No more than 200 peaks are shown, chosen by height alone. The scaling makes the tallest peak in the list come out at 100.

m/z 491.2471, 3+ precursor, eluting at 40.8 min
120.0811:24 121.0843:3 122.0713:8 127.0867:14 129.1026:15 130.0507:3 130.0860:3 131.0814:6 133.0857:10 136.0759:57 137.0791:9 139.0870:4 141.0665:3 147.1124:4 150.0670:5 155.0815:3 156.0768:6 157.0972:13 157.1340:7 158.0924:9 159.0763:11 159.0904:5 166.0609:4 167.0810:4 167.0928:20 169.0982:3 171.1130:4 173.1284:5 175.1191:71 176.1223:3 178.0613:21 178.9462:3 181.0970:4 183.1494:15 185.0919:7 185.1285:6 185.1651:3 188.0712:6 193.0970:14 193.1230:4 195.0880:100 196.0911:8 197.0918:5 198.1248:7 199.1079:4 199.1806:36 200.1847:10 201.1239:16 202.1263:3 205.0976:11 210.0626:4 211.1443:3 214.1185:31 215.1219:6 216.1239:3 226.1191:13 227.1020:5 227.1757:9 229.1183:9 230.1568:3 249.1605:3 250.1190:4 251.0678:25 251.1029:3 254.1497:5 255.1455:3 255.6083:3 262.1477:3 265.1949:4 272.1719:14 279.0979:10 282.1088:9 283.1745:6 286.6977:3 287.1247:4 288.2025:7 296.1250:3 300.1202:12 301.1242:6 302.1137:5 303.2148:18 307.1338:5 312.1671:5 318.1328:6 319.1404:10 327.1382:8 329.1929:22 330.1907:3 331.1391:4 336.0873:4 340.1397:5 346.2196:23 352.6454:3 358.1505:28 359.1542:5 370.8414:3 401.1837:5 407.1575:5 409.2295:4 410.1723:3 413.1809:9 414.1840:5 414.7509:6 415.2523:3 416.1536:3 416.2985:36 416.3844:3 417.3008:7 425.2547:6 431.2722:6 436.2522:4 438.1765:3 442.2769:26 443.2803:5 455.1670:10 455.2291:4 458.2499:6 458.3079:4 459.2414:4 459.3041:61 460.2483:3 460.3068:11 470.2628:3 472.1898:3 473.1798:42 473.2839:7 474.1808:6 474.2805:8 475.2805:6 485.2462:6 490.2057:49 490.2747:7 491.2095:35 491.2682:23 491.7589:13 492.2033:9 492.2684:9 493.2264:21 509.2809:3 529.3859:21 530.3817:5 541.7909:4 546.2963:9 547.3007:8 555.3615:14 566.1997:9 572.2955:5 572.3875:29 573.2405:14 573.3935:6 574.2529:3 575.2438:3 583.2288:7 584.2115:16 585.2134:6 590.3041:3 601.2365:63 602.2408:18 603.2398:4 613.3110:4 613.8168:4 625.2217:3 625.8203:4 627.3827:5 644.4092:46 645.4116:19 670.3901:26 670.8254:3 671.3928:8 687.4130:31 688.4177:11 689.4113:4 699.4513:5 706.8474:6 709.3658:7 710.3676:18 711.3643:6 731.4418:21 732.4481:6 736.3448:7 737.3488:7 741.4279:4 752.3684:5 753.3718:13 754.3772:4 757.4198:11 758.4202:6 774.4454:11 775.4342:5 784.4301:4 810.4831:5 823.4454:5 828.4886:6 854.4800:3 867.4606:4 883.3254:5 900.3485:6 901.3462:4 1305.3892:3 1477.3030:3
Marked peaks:
175.1191  y1
346.2196  y2
459.3041  y3
230.1568  y3++
572.3875  y4
286.6977  y4++
687.4130  y5
774.4454  y6
436.2522  y7++
195.0880  b2
358.1505  b3
473.1798  b4
601.2365  b5
900.3485  b8
158.0924  y1-NH3
329.1929  y2-NH3
442.2769  y3-NH3
555.3615  y4-NH3
670.3901  y5-NH3
757.4198  y6-NH3
854.4800  y7-NH3
340.1397  b3-H2O
455.1670  b4-H2O
583.2288  b5-H2O
584.2115  b5-NH3
883.3254  b8-NH3
167.0928  a2
573.2405  a5
485.2462  parent-H2O+++
157.0972  PS-CO internal
167.0810  PS-H2O internal
185.0919  PS internal
198.1248  QP-CO internal
199.1806  II-CO internal
201.1239  DI-CO internal
226.1191  QP internal
227.1757  II internal
229.1183  DI internal
251.1029  YD-CO internal
279.0979  YD internal
282.1088  PSD-H2O internal
300.1202  PSD internal
407.1575  YDQ internal
416.1536  HYD internal
136.0759  Y immonium
137.0791  Y immonium 13C
176.1223  y1 13C
196.0911  b2 13C
200.1847  II-CO internal 13C
202.1263  DI-CO internal 13C
301.1242  PSD internal 13C
359.1542  b3 13C
443.2803  y3-NH3 13C
460.3068  y3 13C
474.1808  b4 13C
573.3935  y4 13C
585.2134  b5-NH3 13C
602.2408  b5 13C
603.2398  b5 13C2
671.3928  y5-NH3 13C
688.4177  y5 13C
758.4202  y6-NH3 13C
901.3462  b8 13C
Call: GHYDQPSDIIK(carb)R, 0.90
Modifications: carbamylation on K11
Monoisotopic mass: 1470.7215 Da
Intensity explained: 49%
Protein: Beta-galactosidase (GCM10007049_29730, A0A918UUV2)
Species: Echinicola pacifica
Precursor neutral mass: 1470.719 Da
Residues the ladder does not order: G1-H2

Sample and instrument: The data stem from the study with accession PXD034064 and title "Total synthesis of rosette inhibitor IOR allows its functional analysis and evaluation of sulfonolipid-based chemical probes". The protein sample was treated with trypsin for digestion.